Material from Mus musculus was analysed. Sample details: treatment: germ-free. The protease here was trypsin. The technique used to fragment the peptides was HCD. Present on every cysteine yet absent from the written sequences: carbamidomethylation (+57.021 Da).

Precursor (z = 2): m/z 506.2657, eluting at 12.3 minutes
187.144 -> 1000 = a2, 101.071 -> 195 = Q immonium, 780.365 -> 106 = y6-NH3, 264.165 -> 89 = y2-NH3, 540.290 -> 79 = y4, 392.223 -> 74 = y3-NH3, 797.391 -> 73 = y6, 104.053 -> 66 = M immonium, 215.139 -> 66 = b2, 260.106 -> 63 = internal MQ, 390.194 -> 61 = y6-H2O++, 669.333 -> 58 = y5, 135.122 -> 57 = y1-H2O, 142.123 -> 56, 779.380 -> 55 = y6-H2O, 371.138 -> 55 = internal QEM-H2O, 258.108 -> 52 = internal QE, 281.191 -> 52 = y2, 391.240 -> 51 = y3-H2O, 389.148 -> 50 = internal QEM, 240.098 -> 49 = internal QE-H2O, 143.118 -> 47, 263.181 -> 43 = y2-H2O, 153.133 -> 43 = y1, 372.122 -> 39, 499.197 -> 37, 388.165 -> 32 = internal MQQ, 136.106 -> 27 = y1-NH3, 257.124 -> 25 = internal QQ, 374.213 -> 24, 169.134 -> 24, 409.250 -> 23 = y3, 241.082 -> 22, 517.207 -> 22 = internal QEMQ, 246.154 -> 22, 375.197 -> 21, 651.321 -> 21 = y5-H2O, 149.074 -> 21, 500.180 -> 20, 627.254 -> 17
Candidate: TIQEMQQK(+6.02)
Probability: 0.99
Modified residues: a heavy SILAC label on K8
Molecular formula: C35[13C]6H72N12O15S
Species: Mus musculus
Neutral mass: 1010.517 Da
Residues whose order the peaks leave open: T1-I2